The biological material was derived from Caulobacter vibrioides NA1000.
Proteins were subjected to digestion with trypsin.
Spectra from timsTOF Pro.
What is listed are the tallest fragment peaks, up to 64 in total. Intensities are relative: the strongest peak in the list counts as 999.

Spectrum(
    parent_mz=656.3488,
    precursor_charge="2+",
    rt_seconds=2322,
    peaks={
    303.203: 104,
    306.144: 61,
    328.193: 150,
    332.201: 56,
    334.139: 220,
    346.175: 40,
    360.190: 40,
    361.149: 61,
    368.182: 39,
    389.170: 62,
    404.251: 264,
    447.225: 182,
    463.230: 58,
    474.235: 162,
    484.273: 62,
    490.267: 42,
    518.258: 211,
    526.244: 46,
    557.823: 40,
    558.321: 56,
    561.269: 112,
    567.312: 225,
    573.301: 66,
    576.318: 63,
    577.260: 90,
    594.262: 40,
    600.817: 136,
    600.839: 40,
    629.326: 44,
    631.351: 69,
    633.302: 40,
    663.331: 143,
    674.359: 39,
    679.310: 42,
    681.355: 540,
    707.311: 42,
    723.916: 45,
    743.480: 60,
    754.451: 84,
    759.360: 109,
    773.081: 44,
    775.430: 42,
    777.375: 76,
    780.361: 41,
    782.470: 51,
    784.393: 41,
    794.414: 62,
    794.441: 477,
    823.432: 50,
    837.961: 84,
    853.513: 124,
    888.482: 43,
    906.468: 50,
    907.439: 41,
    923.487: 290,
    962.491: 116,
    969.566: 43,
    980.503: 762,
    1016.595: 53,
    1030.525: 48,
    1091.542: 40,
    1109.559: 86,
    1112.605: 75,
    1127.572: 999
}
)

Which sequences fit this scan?
ALFGELNYTVGK
Estimated probability: 99%
Competing matches: none

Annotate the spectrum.
303.203 -> y3 | 404.251 -> y4 | 567.312 -> y5 | 681.355 -> y6 | 794.441 -> y7 | 923.487 -> y8 | 980.503 -> y9 | 1127.572 -> y10 | 332.201 -> b3 | 518.258 -> b5 | 631.351 -> b6 | 906.468 -> y8-NH3 | 962.491 -> y9-H2O | 1109.559 -> y10-H2O | 1091.542 -> b10-NH3 | 490.267 -> a5 | 334.139 -> int. FGE | 447.225 -> int. LFGE